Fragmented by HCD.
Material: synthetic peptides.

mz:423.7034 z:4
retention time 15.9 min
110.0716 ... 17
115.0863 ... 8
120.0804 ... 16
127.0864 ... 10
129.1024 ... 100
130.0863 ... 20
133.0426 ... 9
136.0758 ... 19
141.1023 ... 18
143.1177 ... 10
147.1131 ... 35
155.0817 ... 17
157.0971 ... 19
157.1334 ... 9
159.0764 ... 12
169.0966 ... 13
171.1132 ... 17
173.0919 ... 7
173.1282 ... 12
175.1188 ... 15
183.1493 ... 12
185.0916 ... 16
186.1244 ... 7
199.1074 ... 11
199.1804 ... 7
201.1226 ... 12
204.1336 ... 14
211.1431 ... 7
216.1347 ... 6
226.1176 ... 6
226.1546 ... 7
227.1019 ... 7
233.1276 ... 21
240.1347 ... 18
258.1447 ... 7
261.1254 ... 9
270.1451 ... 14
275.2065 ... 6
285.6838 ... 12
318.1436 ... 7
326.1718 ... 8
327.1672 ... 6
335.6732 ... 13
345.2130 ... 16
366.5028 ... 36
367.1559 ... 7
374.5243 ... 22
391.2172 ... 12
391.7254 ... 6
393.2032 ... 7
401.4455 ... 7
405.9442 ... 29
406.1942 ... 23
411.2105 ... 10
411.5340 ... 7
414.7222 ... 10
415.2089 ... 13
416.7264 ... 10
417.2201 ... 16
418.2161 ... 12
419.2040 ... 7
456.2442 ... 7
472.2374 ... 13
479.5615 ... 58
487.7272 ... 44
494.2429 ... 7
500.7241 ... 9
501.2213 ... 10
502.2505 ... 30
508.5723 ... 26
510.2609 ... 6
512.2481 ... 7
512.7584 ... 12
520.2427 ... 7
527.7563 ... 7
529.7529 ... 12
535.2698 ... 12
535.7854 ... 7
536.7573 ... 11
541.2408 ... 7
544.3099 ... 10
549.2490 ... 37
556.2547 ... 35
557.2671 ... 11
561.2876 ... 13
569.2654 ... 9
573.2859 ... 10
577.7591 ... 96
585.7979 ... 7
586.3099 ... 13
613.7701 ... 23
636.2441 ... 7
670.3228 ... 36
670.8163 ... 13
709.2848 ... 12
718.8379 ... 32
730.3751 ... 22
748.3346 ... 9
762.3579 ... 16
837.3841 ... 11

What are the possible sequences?
APSPIDHPRAEEC[+57.0215]GR
Reliability: 0.99

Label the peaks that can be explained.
{"110.0716": "imm. H", "133.0426": "imm. C(cam)", "141.1023": "a2+", "169.0966": "b2+", "175.1188": "y1+", "326.1718": "int. PID", "391.2172": "int. HPR", "405.9442": "y14++++", "406.1942": "y14++++ iso1", "419.2040": "parent-H2O++++", "479.5615": "y12+++", "487.7272": "y8++", "508.5723": "y13+++", "556.2547": "y9++", "613.7701": "y10++", "718.8379": "y12++", "762.3579": "y13++"}